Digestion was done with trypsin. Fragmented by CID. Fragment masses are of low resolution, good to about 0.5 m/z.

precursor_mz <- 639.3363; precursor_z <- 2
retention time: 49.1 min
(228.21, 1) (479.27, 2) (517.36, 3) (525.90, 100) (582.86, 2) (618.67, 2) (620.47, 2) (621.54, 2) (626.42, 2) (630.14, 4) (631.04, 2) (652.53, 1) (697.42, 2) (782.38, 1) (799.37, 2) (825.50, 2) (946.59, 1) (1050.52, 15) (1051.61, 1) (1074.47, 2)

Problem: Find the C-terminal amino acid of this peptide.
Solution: Residue: lysine (K).

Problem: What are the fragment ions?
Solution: {"479.27": "y4", "626.42": "y5", "697.42": "y6", "1050.52": "y9", "525.90": "y9^2", "582.86": "y10^2", "228.21": "b2", "799.37": "b7", "946.59": "b8", "1051.61": "y9 isotope"}

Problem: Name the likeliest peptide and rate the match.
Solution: LNPQQAFFQGK (99%)

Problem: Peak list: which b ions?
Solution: b2, b7 and b8.

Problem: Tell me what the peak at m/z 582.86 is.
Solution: For m/z 582.86, the assignment is y10^2: the last 10 residues (NPQQAFFQGK), charge 2+.